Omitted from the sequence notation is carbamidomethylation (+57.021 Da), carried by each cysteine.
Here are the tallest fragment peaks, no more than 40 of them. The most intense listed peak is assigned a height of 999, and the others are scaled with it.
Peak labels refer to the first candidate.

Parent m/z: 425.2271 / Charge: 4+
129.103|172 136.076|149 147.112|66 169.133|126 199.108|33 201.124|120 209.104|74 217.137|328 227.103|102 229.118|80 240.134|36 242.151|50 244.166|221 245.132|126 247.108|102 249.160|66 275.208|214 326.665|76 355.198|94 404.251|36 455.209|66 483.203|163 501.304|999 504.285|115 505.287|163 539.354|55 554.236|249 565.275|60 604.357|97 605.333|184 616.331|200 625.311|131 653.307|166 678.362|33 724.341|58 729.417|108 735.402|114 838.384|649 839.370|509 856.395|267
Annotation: {"y1": 147.112, "y2": 275.208, "y3": 404.251, "y4": 501.304, "y5": 616.331, "y6": 729.417, "b8": 856.395, "y1-H2O": 129.103, "y4-H2O²⁺": 242.151, "b4-NH3": 483.203, "b5-NH3": 554.236, "b6-NH3": 653.307, "b6-H2O²⁺": 326.665, "b7-NH3": 724.341, "b8-H2O": 838.384, "b8-NH3": 839.370, "internal-PE-CO": 199.108, "internal-DL-CO": 201.124, "internal-AH": 209.104, "internal-PE": 227.103, "internal-DL": 229.118, "internal-PEK": 355.198, "immonium Y": 136.076}
Likeliest peptide: QYAHAVADLLDPEKK (prob. 0.99)
Chemical formula: C76H120N20O24
Monoisotopic mass: 1696.8784 Da
Precursor error: +0.5 ppm
Matched intensity: 70%
Residues whose order the peaks leave open: Q1-D8

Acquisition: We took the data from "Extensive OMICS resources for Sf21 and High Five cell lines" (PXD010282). The study's record names Spodoptera frugiperda and Trichoplusia ni. For digestion, trypsin was used. Charge deconvolution was applied to those fragments whose charge was readable.